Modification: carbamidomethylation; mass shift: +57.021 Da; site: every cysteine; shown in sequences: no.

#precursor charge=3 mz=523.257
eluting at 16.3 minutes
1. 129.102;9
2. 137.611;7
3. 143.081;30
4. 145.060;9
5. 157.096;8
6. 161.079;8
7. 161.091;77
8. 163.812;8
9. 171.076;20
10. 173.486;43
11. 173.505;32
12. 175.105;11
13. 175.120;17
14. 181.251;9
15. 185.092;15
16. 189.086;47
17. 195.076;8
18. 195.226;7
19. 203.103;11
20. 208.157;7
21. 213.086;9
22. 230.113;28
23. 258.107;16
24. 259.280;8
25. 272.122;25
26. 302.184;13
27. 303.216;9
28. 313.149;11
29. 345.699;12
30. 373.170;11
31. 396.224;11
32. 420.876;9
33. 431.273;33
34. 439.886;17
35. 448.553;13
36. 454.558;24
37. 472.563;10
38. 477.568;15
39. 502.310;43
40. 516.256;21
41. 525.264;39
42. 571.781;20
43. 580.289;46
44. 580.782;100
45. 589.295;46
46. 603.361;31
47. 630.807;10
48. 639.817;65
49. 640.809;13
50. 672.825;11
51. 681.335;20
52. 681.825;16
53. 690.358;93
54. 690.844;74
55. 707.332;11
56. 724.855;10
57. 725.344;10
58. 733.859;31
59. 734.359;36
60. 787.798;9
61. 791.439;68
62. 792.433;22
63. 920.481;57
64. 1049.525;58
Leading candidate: TSTTQEETSTAQKR (confident)
Modifications: none; Molecular formula: C61H106N20O28; Monoisotopic mass: 1566.7485 Da; Share of listed intensity explained: 65%; Backbone bonds with an ion: 13 of 13; Protein match: Interferon-activable protein 205-A (Ifi205a, Q8CGE8); Residues: 122-135; Organism: Mus musculus; Measured neutral mass: 1566.749 Da; Order not shown by the fragments: none
Assigned peaks: a2+ at 161.09, b2-H2O+ at 171.08, y1+ at 175.12, int. TT-H2O at 185.09, b2+ at 189.09, int. TT at 203.10, int. TQ at 230.11, int. QE at 258.11, b3-H2O+ at 272.12, y5++ at 302.18, y2+ at 303.22, y6++ at 345.70, b4-H2O+ at 373.17, y7++ at 396.22, y3+ at 431.27, y4+ at 502.31, y9-H2O++ at 516.26, y9++ at 525.26, y10-H2O++ at 580.29, y10-NH3++ at 580.78, y10++ at 589.30, y5+ at 603.36, y11-H2O++ at 630.81, y11++ at 639.82, y12-H2O++ at 681.34, y12-NH3++ at 681.83, y13-H2O++ at 724.86, y13-NH3++ at 725.34, y13++ at 733.86, y13++ 13C at 734.36, y7+ at 791.44, y8+ at 920.48, y9+ at 1049.53

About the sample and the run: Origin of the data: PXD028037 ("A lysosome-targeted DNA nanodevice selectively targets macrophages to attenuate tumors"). organism=Mus musculus. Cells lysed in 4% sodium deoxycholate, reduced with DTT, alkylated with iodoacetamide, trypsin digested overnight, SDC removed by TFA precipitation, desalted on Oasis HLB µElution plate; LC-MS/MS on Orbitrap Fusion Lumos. Proteins were digested with trypsin. Data were collected with HCD fragmentation on Orbitrap Fusion Lumos.